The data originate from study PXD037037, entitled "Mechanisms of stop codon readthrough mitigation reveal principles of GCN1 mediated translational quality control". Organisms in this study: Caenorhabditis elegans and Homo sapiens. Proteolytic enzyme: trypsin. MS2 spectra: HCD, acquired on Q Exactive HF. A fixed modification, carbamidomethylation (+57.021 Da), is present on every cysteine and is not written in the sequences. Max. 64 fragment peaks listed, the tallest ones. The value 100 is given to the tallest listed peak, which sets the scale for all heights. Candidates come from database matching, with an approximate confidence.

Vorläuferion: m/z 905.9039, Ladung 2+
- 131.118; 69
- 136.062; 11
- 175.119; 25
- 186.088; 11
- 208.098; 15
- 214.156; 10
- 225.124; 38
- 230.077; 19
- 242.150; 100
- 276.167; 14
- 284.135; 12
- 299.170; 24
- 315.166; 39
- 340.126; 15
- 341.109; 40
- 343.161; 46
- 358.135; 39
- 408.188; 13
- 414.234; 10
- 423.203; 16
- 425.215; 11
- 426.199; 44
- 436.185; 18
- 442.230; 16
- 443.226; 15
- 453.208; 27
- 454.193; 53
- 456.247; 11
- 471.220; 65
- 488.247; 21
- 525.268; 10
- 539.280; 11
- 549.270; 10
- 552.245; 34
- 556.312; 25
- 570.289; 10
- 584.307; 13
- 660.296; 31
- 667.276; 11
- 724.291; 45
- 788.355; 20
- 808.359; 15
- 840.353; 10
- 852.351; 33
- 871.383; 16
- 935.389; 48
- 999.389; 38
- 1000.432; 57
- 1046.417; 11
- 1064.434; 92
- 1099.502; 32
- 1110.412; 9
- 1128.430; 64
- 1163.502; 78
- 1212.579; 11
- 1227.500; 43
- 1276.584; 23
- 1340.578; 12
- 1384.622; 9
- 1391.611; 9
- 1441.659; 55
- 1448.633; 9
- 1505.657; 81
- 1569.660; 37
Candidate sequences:
1) IQGGDIVEM[Oxidation]QGDEM[Oxidation]TR	99%
Modified residues: oxidation on M9 and oxidation on M14
Calculated mass: 1809.7873 Da
Backbone bonds with an ion: 13 of 15
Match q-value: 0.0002
Protein: Isocitrate dehydrogenase [NADP] (idh-1, H9G2T4)
Protein positions: 29-44
Observed mass: 1809.793 Da
Explained peaks:
y1: 175.119
a2: 214.156
b2-NH3: 225.124
int. GGD: 230.077
b2: 242.150
y2: 276.167
b3: 299.170
int. GGDI: 343.161
int. QGGD: 358.135
y3: 423.203
a5: 443.226
b5-H2O: 453.208
b5-NH3: 454.193
b5: 471.220
y4-CH4SO: 488.247
y4: 552.245
a6: 556.312
b6: 584.307
y6-CH4SO: 660.296
y5: 667.276
y6: 724.291
y7-CH4SO: 788.355
y15-H2O++: 840.353
y7: 852.351
y8-CH4SO: 935.389
y8: 999.389
y9-CH4SO: 1064.434
y9-H2O: 1110.412
y9: 1128.430
y10-CH4SO: 1163.502
y10: 1227.500
y11-CH4SO: 1276.584
y11: 1340.578
y12-CH4SO: 1391.611
y13-CH4SO: 1448.633
y14-CH4SO: 1505.657
y14: 1569.660